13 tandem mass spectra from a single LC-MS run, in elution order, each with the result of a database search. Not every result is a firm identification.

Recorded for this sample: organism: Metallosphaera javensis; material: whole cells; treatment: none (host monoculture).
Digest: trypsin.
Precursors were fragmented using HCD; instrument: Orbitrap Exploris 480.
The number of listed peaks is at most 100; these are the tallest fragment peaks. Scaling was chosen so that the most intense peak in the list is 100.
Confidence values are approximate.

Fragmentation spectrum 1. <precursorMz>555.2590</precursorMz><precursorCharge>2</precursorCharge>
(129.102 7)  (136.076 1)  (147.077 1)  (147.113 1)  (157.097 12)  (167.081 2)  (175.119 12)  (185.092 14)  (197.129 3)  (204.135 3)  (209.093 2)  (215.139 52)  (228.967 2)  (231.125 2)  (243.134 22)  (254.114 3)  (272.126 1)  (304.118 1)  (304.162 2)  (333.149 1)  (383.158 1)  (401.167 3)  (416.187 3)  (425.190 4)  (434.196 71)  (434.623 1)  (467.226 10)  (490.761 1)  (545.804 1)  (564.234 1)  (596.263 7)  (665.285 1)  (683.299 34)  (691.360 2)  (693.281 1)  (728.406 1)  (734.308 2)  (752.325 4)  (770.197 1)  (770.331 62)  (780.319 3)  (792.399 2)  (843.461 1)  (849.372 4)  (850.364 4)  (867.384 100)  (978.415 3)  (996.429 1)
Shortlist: {"LEPSSEYER": 0.99}
Ion assignments: 136.076 -> imm(Y) | 157.097 -> PS-CO internal | 167.081 -> PS-H2O internal | 175.119 -> y1 | 185.092 -> PS internal | 215.139 -> a2 | 243.134 -> b2 | 254.114 -> PSS-H2O internal | 272.126 -> PSS internal | 304.162 -> y2 | 333.149 -> y5-H2O++ | 401.167 -> EPSS internal | 425.190 -> y7-H2O++ | 434.196 -> y7++ | 467.226 -> y3 | 564.234 -> PSSEY internal | 596.263 -> y4 | 665.285 -> y5-H2O | 683.299 -> y5 | 752.325 -> y6-H2O | 770.331 -> y6 | 849.372 -> y7-H2O | 850.364 -> y7-NH3 | 867.384 -> y7 | 978.415 -> y8-H2O | 996.429 -> y8

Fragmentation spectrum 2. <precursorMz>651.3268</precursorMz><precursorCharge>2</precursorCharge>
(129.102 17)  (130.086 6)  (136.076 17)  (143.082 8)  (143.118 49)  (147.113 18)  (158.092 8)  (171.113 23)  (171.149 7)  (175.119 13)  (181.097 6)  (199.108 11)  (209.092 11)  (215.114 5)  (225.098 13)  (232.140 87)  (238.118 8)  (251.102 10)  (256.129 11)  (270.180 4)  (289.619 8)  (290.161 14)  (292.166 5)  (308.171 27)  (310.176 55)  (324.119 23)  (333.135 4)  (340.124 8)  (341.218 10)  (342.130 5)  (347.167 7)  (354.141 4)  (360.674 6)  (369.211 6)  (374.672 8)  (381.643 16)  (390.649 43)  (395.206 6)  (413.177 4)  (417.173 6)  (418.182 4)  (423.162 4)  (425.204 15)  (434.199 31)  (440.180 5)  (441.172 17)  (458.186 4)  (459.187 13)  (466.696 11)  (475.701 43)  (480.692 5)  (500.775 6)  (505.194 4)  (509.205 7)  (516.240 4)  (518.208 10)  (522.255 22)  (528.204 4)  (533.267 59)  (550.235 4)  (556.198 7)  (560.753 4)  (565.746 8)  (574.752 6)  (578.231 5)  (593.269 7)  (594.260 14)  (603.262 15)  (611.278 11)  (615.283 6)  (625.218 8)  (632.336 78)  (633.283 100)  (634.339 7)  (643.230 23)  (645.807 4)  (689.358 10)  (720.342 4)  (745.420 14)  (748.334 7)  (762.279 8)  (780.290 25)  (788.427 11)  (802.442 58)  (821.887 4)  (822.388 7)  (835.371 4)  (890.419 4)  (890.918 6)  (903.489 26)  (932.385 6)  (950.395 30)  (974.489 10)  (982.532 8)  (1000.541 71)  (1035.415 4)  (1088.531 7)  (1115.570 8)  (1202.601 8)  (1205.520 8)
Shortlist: {"AAANGEVNASIER": 0.65}
Ion assignments: 143.082 -> b2 | 158.092 -> y1-NH3 | 175.119 -> y1 | 689.358 -> y6 | 788.427 -> y7 | 974.489 -> y9 | 1088.531 -> y10
Apparently also in the isolation window: AVHSSEHSDPTGIVVSDGR/3 at m/z 650.65, with 171.113 -> b2 | 232.140 -> y2 | 308.171 -> b3 | 347.167 -> y3 | 395.206 -> b4 | 434.199 -> y4 | 533.267 -> y5 | 611.278 -> b6 | 632.336 -> y6 | 745.420 -> y7 | 748.334 -> b7 | 802.442 -> y8 | 835.371 -> b8 | 903.489 -> y9 | 950.395 -> b9 | 1000.541 -> y10 | 1115.570 -> y11 | 1202.601 -> y12 | 1205.520 -> b12

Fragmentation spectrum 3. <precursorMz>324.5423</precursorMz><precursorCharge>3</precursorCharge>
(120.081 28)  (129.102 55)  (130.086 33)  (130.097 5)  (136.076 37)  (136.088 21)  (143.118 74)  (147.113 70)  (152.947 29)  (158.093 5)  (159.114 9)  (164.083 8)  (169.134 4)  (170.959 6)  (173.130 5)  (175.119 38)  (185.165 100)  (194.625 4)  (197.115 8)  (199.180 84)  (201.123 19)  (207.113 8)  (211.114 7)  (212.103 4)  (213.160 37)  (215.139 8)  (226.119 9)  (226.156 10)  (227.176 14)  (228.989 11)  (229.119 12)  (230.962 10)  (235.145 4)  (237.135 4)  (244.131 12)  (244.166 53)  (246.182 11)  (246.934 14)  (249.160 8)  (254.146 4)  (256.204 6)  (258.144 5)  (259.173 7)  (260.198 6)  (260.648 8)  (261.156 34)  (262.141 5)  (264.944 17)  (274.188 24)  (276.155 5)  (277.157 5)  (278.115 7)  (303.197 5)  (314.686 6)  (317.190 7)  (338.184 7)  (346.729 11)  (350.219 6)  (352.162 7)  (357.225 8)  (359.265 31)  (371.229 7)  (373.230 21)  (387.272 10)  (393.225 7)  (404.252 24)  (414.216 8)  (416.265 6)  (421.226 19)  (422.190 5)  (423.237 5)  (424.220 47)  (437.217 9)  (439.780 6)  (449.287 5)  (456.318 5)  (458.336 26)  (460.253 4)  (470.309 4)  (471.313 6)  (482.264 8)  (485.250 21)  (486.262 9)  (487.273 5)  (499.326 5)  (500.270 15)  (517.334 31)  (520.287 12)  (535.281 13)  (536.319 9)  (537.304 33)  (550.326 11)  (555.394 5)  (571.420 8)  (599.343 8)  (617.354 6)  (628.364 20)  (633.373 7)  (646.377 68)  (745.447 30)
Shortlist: {"LIIEVTGVK": 0.65}
Ion assignments: 129.102 -> y1-H2O | 130.086 -> y1-NH3 | 147.113 -> y1 | 199.180 -> a2 | 227.176 -> b2 | 246.182 -> y2 | 373.230 -> y7++ | 404.252 -> y4 | 745.447 -> y7

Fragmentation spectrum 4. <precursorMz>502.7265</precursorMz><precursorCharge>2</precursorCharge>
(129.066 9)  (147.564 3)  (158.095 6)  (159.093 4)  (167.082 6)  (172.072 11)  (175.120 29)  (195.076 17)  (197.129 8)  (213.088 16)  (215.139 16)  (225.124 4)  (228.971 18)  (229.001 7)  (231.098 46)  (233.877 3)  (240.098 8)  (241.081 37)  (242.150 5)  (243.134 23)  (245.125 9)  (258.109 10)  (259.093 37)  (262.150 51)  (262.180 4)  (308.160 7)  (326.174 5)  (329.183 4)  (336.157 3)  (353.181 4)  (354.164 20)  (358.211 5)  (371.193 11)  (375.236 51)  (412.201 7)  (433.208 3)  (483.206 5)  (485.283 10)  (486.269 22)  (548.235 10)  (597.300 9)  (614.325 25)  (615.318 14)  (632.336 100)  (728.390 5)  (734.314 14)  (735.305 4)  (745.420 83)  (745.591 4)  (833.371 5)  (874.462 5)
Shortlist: {"GNVWDEER": 0.80}
Ion assignments: 158.095 -> y1-NH3 | 159.093 -> imm(W) | 172.072 -> b2 | 175.120 -> y1 | 433.208 -> y3 | 548.235 -> y4 | 734.314 -> y5 | 833.371 -> y6
Apparently also in the isolation window: EELEQLSR/2 at m/z 502.26, with 259.093 -> b2 | 262.150 -> y2 | 375.236 -> y3 | 632.336 -> y5 | 745.420 -> y6 | 874.462 -> y7

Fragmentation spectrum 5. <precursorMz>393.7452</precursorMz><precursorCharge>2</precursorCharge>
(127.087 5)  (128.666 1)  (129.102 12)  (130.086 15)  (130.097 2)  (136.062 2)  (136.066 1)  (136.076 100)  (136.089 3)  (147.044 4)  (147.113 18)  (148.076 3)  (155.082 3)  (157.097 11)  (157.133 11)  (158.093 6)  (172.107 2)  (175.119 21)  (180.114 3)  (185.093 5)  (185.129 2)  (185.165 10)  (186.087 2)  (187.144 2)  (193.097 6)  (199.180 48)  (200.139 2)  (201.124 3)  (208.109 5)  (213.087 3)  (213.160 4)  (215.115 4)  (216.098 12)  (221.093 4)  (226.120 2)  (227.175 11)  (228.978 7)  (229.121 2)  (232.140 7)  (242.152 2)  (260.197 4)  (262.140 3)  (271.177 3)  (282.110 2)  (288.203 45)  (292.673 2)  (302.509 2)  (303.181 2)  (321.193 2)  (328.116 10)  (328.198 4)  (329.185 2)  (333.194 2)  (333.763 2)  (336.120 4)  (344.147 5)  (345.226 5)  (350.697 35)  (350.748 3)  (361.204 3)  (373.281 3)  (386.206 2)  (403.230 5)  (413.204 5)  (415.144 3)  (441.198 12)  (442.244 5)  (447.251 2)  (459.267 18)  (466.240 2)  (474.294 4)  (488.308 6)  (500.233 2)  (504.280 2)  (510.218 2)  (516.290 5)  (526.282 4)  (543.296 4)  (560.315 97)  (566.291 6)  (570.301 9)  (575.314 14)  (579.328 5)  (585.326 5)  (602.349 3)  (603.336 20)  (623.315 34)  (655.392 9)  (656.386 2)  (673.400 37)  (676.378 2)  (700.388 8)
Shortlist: {"ILTNIGR": 0.95}
Ion assignments: 158.093 -> y1-NH3 | 175.119 -> y1 | 199.180 -> a2 | 215.115 -> y2-NH3 | 227.175 -> b2 | 232.140 -> y2 | 328.198 -> y3-NH3 | 345.226 -> y3 | 386.206 -> TNIG internal | 442.244 -> y4-NH3 | 459.267 -> y4 | 560.315 -> y5 | 655.392 -> y6-H2O | 673.400 -> y6

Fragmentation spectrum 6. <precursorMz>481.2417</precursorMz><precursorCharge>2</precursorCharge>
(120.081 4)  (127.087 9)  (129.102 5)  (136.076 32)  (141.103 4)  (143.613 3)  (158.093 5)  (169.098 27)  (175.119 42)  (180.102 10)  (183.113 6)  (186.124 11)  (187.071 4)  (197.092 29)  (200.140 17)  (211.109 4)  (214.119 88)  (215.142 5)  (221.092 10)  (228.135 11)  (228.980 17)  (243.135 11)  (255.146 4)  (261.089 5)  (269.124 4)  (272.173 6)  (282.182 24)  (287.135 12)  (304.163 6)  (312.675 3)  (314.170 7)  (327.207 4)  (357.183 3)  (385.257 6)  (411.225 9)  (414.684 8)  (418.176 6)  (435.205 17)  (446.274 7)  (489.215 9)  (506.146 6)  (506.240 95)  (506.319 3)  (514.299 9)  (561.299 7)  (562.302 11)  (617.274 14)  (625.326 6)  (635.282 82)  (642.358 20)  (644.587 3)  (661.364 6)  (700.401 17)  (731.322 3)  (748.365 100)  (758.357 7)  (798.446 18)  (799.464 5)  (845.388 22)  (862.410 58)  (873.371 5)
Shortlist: {"INLDAMER": 0.85}
Ion assignments: 158.093 -> y1-NH3 | 175.119 -> y1 | 200.140 -> a2 | 211.109 -> b2-NH3 | 228.135 -> b2 | 287.135 -> y2-NH3 | 304.163 -> y2 | 418.176 -> y3-NH3 | 435.205 -> y3 | 489.215 -> y4-NH3 | 506.240 -> y4

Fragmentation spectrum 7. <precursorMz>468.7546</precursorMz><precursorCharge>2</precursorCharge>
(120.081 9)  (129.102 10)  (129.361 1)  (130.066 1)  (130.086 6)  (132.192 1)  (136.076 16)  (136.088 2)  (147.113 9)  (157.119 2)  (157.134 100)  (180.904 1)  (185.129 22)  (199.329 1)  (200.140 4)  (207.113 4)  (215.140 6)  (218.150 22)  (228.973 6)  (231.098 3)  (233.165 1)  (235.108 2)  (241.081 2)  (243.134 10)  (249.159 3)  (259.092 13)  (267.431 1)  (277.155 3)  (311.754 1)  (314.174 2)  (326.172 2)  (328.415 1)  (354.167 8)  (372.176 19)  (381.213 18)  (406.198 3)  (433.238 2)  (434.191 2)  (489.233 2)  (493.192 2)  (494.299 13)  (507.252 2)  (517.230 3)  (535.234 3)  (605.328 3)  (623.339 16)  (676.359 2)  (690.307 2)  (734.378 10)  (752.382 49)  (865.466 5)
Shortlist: {"ALEELYAK": 0.99}
Ion assignments: 129.102 -> y1-H2O | 130.086 -> y1-NH3 | 136.076 -> imm(Y) | 147.113 -> y1 | 157.134 -> a2 | 185.129 -> b2 | 200.140 -> y2-H2O | 207.113 -> YA-CO internal | 215.140 -> LE-CO internal | 218.150 -> y2 | 231.098 -> EE-CO internal | 235.108 -> YA internal | 241.081 -> EE-H2O internal | 243.134 -> LE internal | 249.159 -> LY-CO internal | 259.092 -> EE internal | 277.155 -> LY internal | 314.174 -> b3 | 354.167 -> LEE-H2O internal | 372.176 -> LEE internal | 381.213 -> y3 | 406.198 -> ELY internal | 433.238 -> y7++ | 494.299 -> y4 | 605.328 -> y5-H2O | 623.339 -> y5 | 734.378 -> y6-H2O | 752.382 -> y6 | 865.466 -> y7

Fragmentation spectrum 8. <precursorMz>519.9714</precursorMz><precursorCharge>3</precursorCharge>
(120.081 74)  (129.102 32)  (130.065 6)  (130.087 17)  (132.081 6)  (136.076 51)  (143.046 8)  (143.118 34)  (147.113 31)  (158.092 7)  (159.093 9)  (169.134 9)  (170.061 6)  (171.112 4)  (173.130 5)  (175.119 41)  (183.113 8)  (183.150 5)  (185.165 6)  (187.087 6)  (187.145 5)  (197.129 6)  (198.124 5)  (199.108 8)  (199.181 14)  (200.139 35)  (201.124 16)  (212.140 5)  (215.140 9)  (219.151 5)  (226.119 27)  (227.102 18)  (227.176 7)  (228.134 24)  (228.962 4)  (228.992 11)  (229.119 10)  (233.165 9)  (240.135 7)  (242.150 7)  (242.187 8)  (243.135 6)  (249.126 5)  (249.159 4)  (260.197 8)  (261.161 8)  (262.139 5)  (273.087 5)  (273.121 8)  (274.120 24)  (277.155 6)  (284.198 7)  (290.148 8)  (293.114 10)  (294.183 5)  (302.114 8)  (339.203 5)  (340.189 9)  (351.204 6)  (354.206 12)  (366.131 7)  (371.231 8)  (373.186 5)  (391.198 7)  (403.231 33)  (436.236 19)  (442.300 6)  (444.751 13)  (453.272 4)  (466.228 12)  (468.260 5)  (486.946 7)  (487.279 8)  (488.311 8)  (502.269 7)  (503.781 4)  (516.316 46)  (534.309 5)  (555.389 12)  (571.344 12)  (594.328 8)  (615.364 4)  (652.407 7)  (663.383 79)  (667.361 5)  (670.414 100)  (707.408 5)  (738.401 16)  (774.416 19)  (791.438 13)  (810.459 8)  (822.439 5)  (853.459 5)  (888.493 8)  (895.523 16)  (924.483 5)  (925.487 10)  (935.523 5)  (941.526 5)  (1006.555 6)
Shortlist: unknown

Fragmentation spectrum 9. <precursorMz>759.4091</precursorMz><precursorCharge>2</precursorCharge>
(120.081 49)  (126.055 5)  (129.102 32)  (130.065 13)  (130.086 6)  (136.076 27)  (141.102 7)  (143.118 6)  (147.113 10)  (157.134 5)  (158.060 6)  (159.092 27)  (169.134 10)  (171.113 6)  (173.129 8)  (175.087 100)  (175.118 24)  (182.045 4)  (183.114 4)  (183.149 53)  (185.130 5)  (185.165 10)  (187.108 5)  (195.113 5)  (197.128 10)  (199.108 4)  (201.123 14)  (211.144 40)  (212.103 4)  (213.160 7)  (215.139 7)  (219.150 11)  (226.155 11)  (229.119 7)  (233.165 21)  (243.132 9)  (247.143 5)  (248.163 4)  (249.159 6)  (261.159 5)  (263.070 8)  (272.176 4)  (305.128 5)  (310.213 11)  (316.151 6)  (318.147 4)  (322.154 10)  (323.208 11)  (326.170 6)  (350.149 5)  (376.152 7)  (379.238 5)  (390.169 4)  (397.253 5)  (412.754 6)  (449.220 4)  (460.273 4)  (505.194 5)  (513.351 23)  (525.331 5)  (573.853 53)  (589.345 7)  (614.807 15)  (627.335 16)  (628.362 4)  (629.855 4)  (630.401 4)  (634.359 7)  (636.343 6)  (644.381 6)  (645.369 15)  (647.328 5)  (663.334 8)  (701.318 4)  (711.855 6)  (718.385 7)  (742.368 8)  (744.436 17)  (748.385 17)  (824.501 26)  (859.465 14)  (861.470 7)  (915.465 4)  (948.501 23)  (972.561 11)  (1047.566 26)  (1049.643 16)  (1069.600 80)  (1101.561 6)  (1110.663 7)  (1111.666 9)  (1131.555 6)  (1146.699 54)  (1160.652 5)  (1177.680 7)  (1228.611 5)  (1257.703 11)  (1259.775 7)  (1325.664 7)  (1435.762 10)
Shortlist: no confident match

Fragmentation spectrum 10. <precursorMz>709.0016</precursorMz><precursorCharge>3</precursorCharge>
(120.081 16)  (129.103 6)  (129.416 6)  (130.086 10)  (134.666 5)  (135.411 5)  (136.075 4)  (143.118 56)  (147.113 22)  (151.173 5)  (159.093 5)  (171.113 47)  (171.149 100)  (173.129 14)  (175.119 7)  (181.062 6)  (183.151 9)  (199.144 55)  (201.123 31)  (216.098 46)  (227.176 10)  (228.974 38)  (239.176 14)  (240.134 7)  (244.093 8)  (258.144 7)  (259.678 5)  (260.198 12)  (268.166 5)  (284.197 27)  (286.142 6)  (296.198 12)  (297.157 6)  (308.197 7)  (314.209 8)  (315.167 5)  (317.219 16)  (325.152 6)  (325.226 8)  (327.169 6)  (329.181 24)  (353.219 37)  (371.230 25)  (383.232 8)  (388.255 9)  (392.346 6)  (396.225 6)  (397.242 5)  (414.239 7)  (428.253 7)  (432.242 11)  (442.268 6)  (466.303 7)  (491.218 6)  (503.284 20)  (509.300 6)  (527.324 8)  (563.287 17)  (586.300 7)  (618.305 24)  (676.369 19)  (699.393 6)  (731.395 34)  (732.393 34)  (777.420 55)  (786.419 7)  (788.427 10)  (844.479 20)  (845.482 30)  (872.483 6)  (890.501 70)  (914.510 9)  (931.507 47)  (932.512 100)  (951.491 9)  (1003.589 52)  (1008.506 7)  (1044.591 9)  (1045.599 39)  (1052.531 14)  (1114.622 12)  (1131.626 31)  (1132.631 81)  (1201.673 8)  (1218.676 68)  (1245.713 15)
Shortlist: unassigned
Some peaks fit a peptide that may have been co-isolated: VVSQLLTLMDGIK/2 at m/z 708.91, with 147.113 -> y1 | 199.144 -> b2 | 260.198 -> y2 | 317.219 -> y3 | 432.242 -> y4 | 563.287 -> y5 | 676.369 -> y6 | 777.420 -> y7 | 890.501 -> y8 | 1003.589 -> y9 | 1218.676 -> y11

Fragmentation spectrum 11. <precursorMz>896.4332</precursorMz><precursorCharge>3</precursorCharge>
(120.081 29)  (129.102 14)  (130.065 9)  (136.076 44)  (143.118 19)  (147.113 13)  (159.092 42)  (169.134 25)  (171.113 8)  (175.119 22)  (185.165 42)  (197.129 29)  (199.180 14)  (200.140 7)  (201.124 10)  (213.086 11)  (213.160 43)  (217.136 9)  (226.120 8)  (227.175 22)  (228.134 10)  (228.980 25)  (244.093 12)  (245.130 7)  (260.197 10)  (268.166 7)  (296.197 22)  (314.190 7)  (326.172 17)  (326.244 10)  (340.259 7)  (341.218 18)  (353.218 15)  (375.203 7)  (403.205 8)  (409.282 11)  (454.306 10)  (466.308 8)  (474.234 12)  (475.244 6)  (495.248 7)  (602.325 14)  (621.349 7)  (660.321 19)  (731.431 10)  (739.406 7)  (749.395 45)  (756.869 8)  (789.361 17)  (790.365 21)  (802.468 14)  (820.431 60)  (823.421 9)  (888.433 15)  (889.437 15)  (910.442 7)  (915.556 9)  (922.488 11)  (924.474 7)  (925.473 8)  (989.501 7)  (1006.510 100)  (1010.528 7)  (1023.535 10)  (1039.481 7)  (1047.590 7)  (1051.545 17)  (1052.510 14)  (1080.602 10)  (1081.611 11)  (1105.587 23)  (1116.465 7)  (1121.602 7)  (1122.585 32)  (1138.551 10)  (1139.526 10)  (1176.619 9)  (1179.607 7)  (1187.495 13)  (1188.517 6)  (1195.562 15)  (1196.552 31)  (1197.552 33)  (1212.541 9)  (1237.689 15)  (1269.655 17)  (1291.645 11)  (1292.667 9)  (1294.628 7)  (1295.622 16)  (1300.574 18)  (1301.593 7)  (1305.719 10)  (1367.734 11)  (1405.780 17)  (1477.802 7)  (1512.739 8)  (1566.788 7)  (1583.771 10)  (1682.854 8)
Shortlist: not identified

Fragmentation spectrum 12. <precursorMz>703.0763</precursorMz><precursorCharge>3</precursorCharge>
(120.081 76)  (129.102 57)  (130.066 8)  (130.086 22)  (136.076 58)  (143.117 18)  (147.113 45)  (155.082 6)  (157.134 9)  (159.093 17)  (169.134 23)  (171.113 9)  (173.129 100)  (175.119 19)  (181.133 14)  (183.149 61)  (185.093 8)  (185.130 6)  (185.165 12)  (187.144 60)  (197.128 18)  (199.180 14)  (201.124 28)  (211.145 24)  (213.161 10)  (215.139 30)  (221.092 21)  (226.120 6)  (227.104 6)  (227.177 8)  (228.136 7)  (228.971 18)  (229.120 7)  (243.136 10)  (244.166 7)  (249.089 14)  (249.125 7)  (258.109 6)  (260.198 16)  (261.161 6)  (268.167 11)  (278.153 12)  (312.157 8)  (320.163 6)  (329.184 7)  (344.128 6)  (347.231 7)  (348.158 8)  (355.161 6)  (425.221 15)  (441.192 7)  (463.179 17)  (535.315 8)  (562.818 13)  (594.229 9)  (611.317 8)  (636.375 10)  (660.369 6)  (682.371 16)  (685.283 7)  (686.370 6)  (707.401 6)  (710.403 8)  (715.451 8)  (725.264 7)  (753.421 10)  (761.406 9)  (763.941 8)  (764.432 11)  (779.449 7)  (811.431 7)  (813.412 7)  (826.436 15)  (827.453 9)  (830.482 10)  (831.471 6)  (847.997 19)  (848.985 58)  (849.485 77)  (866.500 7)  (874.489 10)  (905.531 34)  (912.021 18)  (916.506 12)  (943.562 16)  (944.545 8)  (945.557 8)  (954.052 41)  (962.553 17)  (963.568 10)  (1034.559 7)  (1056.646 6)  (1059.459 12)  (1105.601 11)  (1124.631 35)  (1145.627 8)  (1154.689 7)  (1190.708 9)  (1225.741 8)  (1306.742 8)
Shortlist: {"SIPLGLLLRDYLAFTSSLK": 0.99}
Ion assignments: 120.081 -> imm(F) | 129.102 -> y1-H2O | 130.086 -> y1-NH3 | 136.076 -> imm(Y) | 147.113 -> y1 | 173.129 -> a2 | 201.124 -> b2 | 260.198 -> y2 | 268.167 -> PLG internal | 320.163 -> AFT internal | 347.231 -> y3 | 535.315 -> y5 | 636.375 -> y17+++ | 682.371 -> y6 | 707.401 -> y12++ | 753.421 -> y7 | 763.941 -> y13++ | 848.985 -> y15++ | 849.485 -> y8-NH3 | 866.500 -> y8 | 905.531 -> y16++ | 945.557 -> y17-NH3++ | 954.052 -> y17++

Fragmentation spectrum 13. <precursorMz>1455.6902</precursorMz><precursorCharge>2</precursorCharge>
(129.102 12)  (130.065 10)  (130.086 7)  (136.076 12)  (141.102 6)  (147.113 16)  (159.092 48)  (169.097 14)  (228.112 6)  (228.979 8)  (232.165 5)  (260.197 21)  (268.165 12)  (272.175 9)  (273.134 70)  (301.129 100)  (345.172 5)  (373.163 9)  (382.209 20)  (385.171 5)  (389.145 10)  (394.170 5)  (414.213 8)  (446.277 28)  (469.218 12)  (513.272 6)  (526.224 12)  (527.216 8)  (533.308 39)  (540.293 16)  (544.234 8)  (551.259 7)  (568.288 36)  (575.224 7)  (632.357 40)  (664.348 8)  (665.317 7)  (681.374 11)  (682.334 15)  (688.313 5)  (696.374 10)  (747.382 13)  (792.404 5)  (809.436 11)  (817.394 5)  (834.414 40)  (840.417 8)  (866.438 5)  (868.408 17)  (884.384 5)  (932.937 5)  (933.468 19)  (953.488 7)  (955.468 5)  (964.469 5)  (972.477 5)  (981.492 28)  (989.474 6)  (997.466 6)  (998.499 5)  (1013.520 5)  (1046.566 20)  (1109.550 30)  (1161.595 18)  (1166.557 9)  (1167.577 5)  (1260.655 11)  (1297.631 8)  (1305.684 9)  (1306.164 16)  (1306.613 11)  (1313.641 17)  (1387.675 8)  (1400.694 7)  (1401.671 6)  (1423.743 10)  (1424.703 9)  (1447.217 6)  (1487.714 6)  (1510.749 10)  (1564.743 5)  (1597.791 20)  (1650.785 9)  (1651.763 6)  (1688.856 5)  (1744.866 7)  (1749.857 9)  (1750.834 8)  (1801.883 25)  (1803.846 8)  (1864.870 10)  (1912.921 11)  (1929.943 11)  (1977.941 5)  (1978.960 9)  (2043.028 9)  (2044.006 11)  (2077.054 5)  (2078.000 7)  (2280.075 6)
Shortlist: unidentified